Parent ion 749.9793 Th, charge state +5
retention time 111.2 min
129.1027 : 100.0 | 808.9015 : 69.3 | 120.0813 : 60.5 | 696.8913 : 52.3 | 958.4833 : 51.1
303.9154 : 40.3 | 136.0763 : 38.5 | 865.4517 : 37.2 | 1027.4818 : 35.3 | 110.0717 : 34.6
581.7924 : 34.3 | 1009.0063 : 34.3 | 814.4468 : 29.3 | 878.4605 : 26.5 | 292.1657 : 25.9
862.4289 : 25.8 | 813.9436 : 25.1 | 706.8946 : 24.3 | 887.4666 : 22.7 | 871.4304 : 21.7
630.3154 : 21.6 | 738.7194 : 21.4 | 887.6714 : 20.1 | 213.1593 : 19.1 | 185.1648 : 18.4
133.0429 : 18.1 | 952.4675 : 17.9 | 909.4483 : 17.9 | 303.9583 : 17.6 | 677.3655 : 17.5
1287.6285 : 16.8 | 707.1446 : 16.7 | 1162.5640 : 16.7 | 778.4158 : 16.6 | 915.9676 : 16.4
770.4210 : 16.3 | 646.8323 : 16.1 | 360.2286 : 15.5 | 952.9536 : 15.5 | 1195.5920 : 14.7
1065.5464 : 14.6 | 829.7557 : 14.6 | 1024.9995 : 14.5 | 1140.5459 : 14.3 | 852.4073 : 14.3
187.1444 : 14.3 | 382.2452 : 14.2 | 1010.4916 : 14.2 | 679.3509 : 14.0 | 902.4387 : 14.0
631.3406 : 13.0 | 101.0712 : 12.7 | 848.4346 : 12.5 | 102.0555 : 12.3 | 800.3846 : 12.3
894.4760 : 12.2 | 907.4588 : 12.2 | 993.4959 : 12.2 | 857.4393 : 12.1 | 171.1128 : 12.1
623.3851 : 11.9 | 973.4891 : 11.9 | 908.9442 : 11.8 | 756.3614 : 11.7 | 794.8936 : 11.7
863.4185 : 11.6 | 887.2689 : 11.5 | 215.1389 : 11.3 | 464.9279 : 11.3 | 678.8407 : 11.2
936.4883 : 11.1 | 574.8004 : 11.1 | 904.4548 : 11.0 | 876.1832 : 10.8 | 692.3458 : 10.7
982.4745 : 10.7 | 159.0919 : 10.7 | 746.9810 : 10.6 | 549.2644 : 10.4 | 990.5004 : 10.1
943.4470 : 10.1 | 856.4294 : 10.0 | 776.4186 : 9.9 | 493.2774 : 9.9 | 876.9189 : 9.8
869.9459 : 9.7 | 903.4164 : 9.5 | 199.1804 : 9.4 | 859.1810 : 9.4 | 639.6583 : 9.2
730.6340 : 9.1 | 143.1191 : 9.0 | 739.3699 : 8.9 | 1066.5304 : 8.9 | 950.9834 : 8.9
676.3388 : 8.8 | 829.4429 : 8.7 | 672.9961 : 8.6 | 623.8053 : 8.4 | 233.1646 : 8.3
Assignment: YKAADEEKINPPPYLTC(cam)ESFPHAVDHILQHLL
Confidence: probable
Monoisotopic mass: 3744.8610 Da | Precursor mass error: -0.2 ppm | Matched intensity: 49% | Cleavages seen: 15 of 31 | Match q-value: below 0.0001 | Protein: Haloacid dehalogenase-like hydrolase domain-containing protein 2 (Hdhd2, Q3UGR5) | Residues: 228-259 | Protein's organism: Mus musculus | Measured neutral mass: 3744.860 Da | Order not shown by the fragments: Y1-K2, A3-D5, E6-N10, P13-Y14, P21-H22, A23-I27, L28-Q29, H30-L32
Fragment matches: y3 382.2452 | y5 623.3851 | y12++ 696.8913 | y12+++ 464.9279 | y13++ 770.4210 | y14++ 813.9436 | y15++ 878.4605 | y16++ 958.4833 | y17++ 1009.0063 | y17+++ 672.9961 | y18++ 1065.5464 | y20++ 1195.5920 | y21+++ 829.7557 | y27+++ 1066.5304 | b2 292.1657 | b5 549.2644 | b10 1162.5640 | b10++ 581.7924 | b11++ 630.3154 | b12++ 678.8407 | b14++ 808.9015 | b15++ 865.4517 | b16++ 915.9676 | b22+++ 863.4185 | y4-NH3 493.2774 | y6-NH3++ 360.2286 | y15-NH3++ 869.9459 | b14-NH3++ 800.3846 | b15-H2O++ 856.4294 | b16-NH3++ 907.4588 | internal AV-CO 143.1191 | internal AV 171.1128 | internal LT-CO 187.1444 | internal LT 215.1389 | Imm-Q 101.0712 | Imm-E 102.0555 | Imm-H 110.0717 | Imm-F 120.0813 | Imm-C(cam) 133.0429 | Imm-Y 136.0763 | y14++ isotope 814.4468

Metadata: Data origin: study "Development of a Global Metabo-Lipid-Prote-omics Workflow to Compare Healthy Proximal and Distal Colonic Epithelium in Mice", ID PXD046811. Derived from Mus musculus. Sample details: genotype: wild type; health: healthy. Digest: trypsin. Acquisition details: instrument Q Exactive HF-X, fragmentation HCD.